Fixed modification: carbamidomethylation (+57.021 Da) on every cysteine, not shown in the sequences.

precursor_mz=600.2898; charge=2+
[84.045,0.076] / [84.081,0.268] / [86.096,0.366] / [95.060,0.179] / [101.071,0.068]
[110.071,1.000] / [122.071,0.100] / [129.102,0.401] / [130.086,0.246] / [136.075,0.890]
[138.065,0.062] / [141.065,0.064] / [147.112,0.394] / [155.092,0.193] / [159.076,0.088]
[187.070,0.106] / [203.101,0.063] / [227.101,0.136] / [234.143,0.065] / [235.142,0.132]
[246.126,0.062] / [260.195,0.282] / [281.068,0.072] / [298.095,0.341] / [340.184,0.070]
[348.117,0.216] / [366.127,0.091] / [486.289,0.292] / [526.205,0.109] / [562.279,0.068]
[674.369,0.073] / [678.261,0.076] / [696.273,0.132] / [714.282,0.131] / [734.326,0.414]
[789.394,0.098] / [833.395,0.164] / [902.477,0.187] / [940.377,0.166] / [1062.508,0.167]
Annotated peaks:
y1 +K: 147.112
y2 +L: 260.195
y4 +PE: 486.289
y6 +ST: 674.369
y7 +D: 789.394
y8 +L: 902.477
y9 +C: 1062.508
b2 +HC: 298.095
b4 +LD: 526.205
b6 +ST: 714.282
b8 +PE: 940.377
y1-H2O: 129.102
y1-NH3: 130.086
b6-H2O: 696.273
internal PE: 227.101
internal PEL: 340.184
immonium E-H2O: 84.045
immonium K-NH3: 84.081
immonium L/I: 86.096
immonium H: 110.071
Top hit: HCLDSTPELK
Match probability: 0.99
Elemental formula: C50H82N14O18S
Bonds covered: 7 of 9
Protein match: Glutathione S-transferase omega (GSTO1, A0A671WJM6)
Measured neutral mass: 1198.565 Da
Residues whose order the peaks leave open: S5-T6, P7-E8

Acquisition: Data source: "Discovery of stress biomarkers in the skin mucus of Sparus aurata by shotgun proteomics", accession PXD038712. Source organism: Sparus aurata. Sample conditions: material: skin mucus; treatment: hypoxia. Protease used: trypsin. Measured on Q Exactive.